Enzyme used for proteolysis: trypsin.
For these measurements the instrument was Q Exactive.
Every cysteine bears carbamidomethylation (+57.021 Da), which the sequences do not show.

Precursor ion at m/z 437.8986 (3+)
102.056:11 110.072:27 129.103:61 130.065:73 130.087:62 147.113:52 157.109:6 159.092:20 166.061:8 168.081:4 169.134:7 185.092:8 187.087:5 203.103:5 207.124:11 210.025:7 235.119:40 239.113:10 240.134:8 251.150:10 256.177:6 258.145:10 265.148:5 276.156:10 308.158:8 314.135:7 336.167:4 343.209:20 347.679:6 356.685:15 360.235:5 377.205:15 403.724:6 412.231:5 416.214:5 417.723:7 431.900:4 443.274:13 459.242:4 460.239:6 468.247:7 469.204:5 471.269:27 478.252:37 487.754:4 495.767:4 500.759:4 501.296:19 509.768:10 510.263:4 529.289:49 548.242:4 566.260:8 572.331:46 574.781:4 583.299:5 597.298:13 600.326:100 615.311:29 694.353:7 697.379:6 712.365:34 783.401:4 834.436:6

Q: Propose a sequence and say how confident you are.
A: RVSWAPHTTEK
Confidence: 99%

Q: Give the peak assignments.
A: 147.113: y1, 276.156: y2, 377.205: y3, 478.252: y4, 615.311: y5, 308.158: y5++, 712.365: y6, 356.685: y6++, 783.401: y7, 256.177: b2, 343.209: b3, 529.289: b4, 265.148: b4++, 600.326: b5, 697.379: b6, 834.436: b7, 417.723: b7++, 468.247: b8++, 129.103: y1-H2O, 130.087: y1-NH3, 258.145: y2-H2O, 460.239: y4-H2O, 597.298: y5-H2O, 694.353: y6-H2O, 347.679: y6-H2O++, 459.242: b8-H2O++, 509.768: b9-H2O++, 510.263: b9-NH3++, 574.781: b10-NH3++, 501.296: a4, 572.331: a5, 431.900: prec-H2O+++, 185.092: internal TT-H2O, 203.103: internal TT, 207.124: internal PH-CO, 235.119: internal PH, 239.113: internal HT, 336.167: internal PHT, 469.204: internal HTTE, 566.260: internal PHTTE, 102.056: Imm-E, 110.072: Imm-H, 159.092: Imm-W

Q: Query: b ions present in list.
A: b2, b3, b4, b5, b6, b7 and b8.

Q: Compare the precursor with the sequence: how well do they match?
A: Error +0.6 ppm vs. calculated m/z 437.8983.

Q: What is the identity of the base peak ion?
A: The peak at m/z 600.326 is assigned to b5, which represents the first 5 residues (RVSWA), charge 1+.